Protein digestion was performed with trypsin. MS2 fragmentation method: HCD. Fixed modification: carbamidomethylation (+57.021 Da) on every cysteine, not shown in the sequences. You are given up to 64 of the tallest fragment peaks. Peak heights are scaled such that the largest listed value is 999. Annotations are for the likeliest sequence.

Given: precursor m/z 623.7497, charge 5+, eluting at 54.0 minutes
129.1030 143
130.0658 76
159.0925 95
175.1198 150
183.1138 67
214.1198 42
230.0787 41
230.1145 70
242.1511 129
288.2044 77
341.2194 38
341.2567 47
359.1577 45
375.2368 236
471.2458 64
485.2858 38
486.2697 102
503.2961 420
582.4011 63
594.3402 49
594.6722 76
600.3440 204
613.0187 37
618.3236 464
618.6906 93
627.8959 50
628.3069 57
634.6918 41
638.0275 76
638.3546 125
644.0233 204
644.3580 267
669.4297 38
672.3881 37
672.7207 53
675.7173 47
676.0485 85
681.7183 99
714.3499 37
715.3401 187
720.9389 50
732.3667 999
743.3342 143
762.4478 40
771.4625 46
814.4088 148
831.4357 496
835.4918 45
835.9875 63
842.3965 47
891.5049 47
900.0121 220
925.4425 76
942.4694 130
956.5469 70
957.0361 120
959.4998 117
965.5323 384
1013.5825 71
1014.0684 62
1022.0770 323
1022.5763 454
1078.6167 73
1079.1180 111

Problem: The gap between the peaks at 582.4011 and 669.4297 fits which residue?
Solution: The peaks are 87.0286 apart, matching serine (S) with residue mass 87.0320.

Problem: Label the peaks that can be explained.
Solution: [(175.1198, "y1 +R"), (288.2044, "y2 +L"), (375.2368, "y3 +S"), (503.2961, "y4 +Q"), (618.3236, "y5 +D"), (732.3667, "y6 +N"), (831.4357, "y7 +V"), (959.4998, "y8 +Q"), (341.2567, "b3 +KLV"), (582.4011, "b5 +QL"), (669.4297, "b6 +S"), (627.8959, "b11 2+"), (720.9389, "b12 2+ +W"), (771.4625, "b13 2+ +T"), (835.4918, "b14 2+ +Q"), (900.0121, "b15 2+ +E"), (600.3440, "b15 3+"), (965.5323, "b16 2+ +M"), (644.0233, "b16 3+"), (1022.0770, "b17 2+ +L"), (681.7183, "b17 3+"), (1078.6167, "b18 2+ +L"), (485.2858, "y4-H2O"), (486.2697, "y4-NH3"), (714.3499, "y6-H2O"), (715.3401, "y6-NH3"), (814.4088, "y7-NH3"), (942.4694, "y8-NH3"), (471.2458, "y8-H2O 2+"), (762.4478, "b13-H2O 2+"), (891.5049, "b15-NH3 2+"), (214.1198, "int VN"), (230.0787, "int ND"), (230.1145, "int TQ"), (242.1511, "int QL"), (341.2194, "int LVQ"), (359.1577, "int TQE"), (159.0925, "immonium W"), (644.3580, "b16 3+ isotope"), (835.9875, "b14 2+ isotope"), (1022.5763, "b17 2+ isotope"), (1079.1180, "b18 2+ isotope")]

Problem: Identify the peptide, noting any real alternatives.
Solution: KLVQLSSKEKIWTQEMLLQVNDQSLR (confidence 0.99)

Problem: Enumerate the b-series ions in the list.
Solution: b3, b5, b6, b11, b12, b13, b14, b15, b16, b17 and b18.

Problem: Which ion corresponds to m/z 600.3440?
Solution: For m/z 600.3440, the assignment is b15 3+: the first 15 residues (KLVQLSSKEKIWTQE), charge 3+.